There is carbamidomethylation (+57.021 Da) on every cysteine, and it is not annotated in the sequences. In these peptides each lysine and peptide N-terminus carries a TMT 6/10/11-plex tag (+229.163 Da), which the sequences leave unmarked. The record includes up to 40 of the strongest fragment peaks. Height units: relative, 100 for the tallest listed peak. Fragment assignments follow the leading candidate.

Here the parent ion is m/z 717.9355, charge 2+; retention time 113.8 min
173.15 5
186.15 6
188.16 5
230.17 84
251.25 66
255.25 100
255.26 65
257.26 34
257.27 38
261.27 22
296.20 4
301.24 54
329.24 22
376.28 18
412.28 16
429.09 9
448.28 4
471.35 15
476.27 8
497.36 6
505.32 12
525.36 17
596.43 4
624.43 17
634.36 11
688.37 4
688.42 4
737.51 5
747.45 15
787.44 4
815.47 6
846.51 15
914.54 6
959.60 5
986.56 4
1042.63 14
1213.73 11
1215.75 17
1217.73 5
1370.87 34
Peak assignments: y1 376.28 | y2 505.32 | y3 634.36 | y4 747.45 | y5 846.51 | y6 959.60 | b1 329.24 | b2 476.27 | b4 688.42 | y7-CH4SO 1042.63 | b2-CH4SO 412.28 | b3-CH4SO 525.36 | b4-CH4SO 624.43 | b5-CH4SO 737.51 | a1 301.24 | a2 448.28 | whole tag 230.17
Sequences that fit:
- VM[Oxidation]IVLEEK | high, 99%
Calculated mass: 1433.8569 Da
Error: -0.3 ppm
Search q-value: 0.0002
Source protein: Glutathione S-transferase rho (A0A3Q2E7S7)
Location: 19-26
Neutral mass: 1433.856 Da
Residues whose order the peaks leave open: none

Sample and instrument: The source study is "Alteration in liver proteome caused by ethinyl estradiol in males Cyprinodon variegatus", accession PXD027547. Derived from Cyprinodon variegatus. Protein digestion was performed with trypsin. Analysis was carried out on LTQ Orbitrap Elite.